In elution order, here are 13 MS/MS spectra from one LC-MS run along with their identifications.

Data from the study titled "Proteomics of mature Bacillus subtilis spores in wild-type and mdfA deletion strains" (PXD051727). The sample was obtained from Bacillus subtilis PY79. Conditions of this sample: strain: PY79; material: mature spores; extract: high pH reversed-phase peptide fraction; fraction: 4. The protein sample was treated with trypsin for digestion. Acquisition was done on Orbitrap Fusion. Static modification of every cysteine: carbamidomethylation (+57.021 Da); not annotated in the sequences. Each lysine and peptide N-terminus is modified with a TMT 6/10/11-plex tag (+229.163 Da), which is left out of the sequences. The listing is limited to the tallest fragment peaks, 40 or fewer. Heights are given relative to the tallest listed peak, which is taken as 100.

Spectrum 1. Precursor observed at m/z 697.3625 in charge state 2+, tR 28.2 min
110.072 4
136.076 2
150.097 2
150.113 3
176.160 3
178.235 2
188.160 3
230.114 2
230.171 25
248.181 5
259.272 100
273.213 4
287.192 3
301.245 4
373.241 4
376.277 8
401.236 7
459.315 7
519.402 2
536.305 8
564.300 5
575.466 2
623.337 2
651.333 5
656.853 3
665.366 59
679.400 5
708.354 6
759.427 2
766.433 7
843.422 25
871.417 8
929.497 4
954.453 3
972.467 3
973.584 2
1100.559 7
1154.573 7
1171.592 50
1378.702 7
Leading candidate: GNYSGYM[+15.9949]K
Posterior probability: 0.90
Annotated peaks: y1 376.277 | b1 287.192 | b2 401.236 | b3 564.300 | b4 651.333 | b5 708.354 | b6 871.417 | y2-CH4SO 459.315 | y4-CH4SO 679.400 | y5-CH4SO 766.433 | y6-CH4SO 929.497 | b7-CH4SO 954.453 | a2 373.241 | a3 536.305 | a4 623.337 | a6 843.422 | precursor-CH4SO++ 665.366 | imm(Y) 136.076 | intact tag 230.171

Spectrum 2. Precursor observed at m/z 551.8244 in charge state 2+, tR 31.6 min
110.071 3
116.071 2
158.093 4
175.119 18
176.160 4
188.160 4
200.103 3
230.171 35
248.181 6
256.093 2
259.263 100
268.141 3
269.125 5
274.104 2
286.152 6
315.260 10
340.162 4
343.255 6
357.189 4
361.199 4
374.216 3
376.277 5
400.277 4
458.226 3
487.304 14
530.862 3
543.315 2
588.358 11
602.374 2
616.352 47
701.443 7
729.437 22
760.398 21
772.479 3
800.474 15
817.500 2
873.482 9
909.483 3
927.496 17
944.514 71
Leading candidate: IGSEIAQR
Posterior probability: 0.99
Annotated peaks: y1 175.119 | y3 374.216 | y7 760.398 | b1 343.255 | b2 400.277 | b4 616.352 | b5 729.437 | b6 800.474 | y1-NH3 158.093 | y2-NH3 286.152 | y3-NH3 357.189 | a1 315.260 | a4 588.358 | a5 701.443 | a6 772.479 | precursor-NH3++ 543.315 | internal GSE-H2O 256.093 | internal GSE 274.104 | intact tag 230.171

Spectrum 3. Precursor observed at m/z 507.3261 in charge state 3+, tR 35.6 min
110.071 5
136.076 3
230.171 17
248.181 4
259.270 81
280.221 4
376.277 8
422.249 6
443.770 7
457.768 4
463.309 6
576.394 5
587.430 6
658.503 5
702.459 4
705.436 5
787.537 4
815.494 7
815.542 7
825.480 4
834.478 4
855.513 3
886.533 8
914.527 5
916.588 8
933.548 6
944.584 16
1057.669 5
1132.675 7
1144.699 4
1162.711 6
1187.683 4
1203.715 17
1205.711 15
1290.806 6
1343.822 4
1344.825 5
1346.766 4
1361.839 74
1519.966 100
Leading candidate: KVEELSK
Posterior probability: 0.99
Annotated peaks: y1 376.277 | y2 463.309 | y3 576.394 | y4 705.436 | y5 834.478 | y6 933.548 | b1 587.430 | b3 815.542 | b4 944.584 | b5 1057.669 | b6 1144.699 | a2 658.503 | a4 916.588 | precursor 1519.966 | intact tag 230.171

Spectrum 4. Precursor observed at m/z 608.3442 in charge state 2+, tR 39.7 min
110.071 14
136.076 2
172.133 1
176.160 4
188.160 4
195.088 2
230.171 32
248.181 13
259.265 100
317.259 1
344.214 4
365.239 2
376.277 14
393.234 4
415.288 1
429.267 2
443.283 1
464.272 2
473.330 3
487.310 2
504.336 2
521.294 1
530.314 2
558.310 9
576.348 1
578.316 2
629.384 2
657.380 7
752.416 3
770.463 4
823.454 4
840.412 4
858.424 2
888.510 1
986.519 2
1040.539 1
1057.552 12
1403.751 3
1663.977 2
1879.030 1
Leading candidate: YAGGFDK
Posterior probability: 0.90
Annotated peaks: y1 376.277 | y5 752.416 | y6 823.454 | b1 393.234 | b2 464.272 | b3 521.294 | b4 578.316 | b6 840.412 | a1 365.239 | imm(Y) 136.076 | intact tag 230.171
Another precursor seems to contribute: AGAEVIHGPLNDIHTSGHGGQEEQK (5+, m/z 608.72): b3 429.267 | y2 504.336 | b4 558.310 | b5 657.380 | b6 770.463 | b12 1403.751

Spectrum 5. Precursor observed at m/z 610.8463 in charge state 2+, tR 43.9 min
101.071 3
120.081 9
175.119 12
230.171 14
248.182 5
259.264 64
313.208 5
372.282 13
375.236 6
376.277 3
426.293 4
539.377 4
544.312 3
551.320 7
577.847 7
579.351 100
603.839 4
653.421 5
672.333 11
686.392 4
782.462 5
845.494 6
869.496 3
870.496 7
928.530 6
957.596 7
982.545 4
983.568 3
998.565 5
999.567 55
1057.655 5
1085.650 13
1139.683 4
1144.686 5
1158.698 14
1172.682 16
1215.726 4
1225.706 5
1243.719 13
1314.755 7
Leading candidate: M[+15.9949]ILNESLR
Posterior probability: 0.90
Annotated peaks: y1 175.119 | y3 375.236 | b2-CH4SO 426.293 | b3-CH4SO 539.377 | b4-CH4SO 653.421 | b5-CH4SO 782.462 | b6-CH4SO 869.496 | intact tag 230.171

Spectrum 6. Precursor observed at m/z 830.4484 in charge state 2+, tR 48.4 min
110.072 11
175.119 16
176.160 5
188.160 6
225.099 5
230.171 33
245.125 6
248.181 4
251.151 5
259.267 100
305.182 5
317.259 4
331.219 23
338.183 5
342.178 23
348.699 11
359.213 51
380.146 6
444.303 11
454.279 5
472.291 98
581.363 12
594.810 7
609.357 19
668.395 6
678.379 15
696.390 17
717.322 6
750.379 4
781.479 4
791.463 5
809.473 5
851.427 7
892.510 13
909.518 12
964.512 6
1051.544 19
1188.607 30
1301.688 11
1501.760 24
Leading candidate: ELHSITYDLPSR
Posterior probability: 0.99
Annotated peaks: y1 175.119 | y6 750.379 | y7 851.427 | y8 964.512 | y9 1051.544 | b1 359.213 | b3 609.357 | b4 696.390 | b5 809.473 | b8 1188.607 | b8++ 594.810 | b9 1301.688 | y2-NH3 245.125 | y3-NH3 342.178 | y4-H2O 454.279 | b4-H2O 678.379 | b5-H2O 791.463 | b6-H2O 892.510 | a1 331.219 | a2 444.303 | a3 581.363 | a4 668.395 | a5 781.479 | internal HS 225.099 | internal LH 251.151 | internal LHS 338.183 | internal TYD 380.146 | imm(H) 110.072 | intact tag 230.171

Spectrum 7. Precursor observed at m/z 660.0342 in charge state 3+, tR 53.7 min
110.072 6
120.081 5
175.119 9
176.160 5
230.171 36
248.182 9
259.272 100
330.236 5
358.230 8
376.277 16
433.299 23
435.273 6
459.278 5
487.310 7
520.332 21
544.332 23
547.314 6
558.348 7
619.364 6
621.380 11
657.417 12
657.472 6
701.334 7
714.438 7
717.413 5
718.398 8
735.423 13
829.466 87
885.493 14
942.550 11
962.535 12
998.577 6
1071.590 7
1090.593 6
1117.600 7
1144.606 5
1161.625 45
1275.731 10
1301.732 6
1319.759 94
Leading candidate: VSAGLGDIETANTSGK
Posterior probability: 0.99
Annotated peaks: y1 376.277 | y2 433.299 | y3 520.332 | y4 621.380 | y5 735.423 | b3 487.310 | b4 544.332 | b5 657.417 | b6 714.438 | b7 829.466 | b8 942.550 | b9 1071.590 | y5-H2O 717.413 | y5-NH3 718.398 | intact tag 230.171

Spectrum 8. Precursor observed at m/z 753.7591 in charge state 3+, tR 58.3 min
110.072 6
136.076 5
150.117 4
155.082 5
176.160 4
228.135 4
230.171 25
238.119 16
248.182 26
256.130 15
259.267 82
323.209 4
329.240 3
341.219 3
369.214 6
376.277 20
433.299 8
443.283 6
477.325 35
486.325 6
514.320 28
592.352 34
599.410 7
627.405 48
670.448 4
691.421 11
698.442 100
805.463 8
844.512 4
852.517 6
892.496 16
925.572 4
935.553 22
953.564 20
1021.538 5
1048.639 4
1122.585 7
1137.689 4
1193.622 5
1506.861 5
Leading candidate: VNAIAPGTIATESNVDTK
Posterior probability: 0.99
Annotated peaks: y1 376.277 | y2 477.325 | y3 592.352 | y4 691.421 | y5 805.463 | y6 892.496 | y7 1021.538 | y8 1122.585 | y9 1193.622 | b1 329.240 | b2 443.283 | b3 514.320 | b4 627.405 | b5 698.442 | b7 852.517 | b8 953.564 | b10 1137.689 | b8-H2O 935.553 | b9-H2O 1048.639 | a3 486.325 | a4 599.410 | a5 670.448 | a8 925.572 | internal PG 155.082 | internal PGT-H2O 238.119 | internal PGT 256.130 | internal PGTI 369.214 | intact tag 230.171

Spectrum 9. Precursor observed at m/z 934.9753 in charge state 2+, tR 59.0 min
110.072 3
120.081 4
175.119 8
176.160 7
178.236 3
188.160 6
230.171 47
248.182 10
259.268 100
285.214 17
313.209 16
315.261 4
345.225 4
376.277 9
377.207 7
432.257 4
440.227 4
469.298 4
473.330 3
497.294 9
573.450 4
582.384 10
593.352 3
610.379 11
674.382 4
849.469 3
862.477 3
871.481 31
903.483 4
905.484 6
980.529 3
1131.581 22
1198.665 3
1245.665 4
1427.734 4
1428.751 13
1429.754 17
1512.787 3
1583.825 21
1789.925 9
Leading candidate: M[+15.9949]PSLPESGFVM[+15.9949]SGIR
Posterior probability: 0.90
Annotated peaks: y1 175.119 | y3 345.225 | y4 432.257 | b1 377.207 | b4 674.382 | y9-CH4SO 905.484 | y11-CH4SO 1131.581 | y14-CH4SO 1428.751 | b3-CH4SO 497.294 | b4-CH4SO 610.379 | b8-CH4SO 980.529 | imm(F) 120.081 | intact tag 230.171 | y14-CH4SO 13C 1429.754

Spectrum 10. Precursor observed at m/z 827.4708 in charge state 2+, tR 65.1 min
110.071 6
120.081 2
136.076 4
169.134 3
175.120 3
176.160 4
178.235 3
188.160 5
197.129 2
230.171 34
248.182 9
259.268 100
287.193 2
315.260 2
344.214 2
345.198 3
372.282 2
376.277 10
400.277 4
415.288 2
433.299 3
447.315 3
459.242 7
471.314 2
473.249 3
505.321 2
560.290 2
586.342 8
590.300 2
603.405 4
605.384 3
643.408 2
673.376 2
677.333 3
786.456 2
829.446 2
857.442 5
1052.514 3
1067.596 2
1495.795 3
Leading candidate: DSASSIFNGIGK
Posterior probability: 0.90
Annotated peaks: y1 376.277 | y2 433.299 | y4 603.405 | b1 345.198 | b4 590.300 | b5 677.333 | y2-H2O 415.288 | imm(F) 120.081 | intact tag 230.171

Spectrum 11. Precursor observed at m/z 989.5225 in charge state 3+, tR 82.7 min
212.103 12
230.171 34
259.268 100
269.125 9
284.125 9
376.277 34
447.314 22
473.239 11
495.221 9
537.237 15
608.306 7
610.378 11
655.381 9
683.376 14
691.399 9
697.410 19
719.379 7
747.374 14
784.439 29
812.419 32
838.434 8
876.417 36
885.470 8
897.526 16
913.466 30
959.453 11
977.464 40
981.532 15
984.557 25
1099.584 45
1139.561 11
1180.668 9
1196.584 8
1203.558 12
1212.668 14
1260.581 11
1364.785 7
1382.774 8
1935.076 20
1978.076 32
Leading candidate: M[+15.9949]CPIETPEGPNIGLINSLSSYAK via the M+1 peak
Posterior probability: 0.90
Annotated peaks: y1 376.277 | y2 447.314 | y3 610.378 | y4 697.410 | y5 784.439 | y6 897.526 | y7 984.557 | y11++ 691.399 | b2 537.237 | b4 747.374 | b5 876.417 | b6 977.464 | b8 1203.558 | b9 1260.581 | b2-CH4SO 473.239 | b4-CH4SO 683.376 | b5-CH4SO 812.419 | b6-CH4SO 913.466 | b6-H2O 959.453 | b8-CH4SO 1139.561 | b9-CH4SO 1196.584 | a4 719.379 | internal PN 212.103 | internal GPN 269.125 | internal PEG 284.125 | internal PEGPN 495.221 | internal PEGPNI 608.306 | intact tag 230.171

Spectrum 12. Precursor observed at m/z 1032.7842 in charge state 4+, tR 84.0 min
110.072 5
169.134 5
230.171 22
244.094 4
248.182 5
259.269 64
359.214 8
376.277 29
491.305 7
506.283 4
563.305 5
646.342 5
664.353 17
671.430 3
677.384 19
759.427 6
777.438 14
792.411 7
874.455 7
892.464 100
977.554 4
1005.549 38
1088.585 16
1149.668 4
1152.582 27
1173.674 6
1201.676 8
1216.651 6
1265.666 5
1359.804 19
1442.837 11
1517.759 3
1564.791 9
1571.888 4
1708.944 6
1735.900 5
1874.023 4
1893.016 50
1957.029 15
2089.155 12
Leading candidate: EFGTLDIM[+15.9949]INNAGLENPVPSHEMPLKDWEK
Posterior probability: 0.90
Annotated peaks: y1 376.277 | b1 359.214 | b2 506.283 | b3 563.305 | b4 664.353 | b5 777.438 | b6 892.464 | b7 1005.549 | b8 1152.582 | b9 1265.666 | b12 1564.791 | b4-H2O 646.342 | b5-H2O 759.427 | b6-H2O 874.455 | b8-CH4SO 1088.585 | b9-CH4SO 1201.676 | a7 977.554 | internal EN 244.094 | imm(H) 110.072 | intact tag 230.171

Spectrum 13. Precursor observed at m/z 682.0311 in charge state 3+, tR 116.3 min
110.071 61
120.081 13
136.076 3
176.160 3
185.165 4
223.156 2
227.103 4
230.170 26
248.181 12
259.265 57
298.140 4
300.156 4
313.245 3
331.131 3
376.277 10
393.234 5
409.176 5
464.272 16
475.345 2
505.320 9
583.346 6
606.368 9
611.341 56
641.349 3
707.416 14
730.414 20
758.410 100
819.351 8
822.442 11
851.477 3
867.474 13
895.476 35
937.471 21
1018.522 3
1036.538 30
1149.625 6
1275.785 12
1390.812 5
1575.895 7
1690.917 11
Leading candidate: YAFFHIVDDTTKE
Posterior probability: 0.99
Annotated peaks: y2 505.320 | y3 606.368 | y4 707.416 | y5 822.442 | y6 937.471 | y7 1036.538 | y8 1149.625 | b1 393.234 | b2 464.272 | b3 611.341 | b4 758.410 | b5 895.476 | y7-H2O 1018.522 | a3 583.346 | a4 730.414 | a5 867.474 | imm(H) 110.071 | imm(F) 120.081 | imm(Y) 136.076 | intact tag 230.170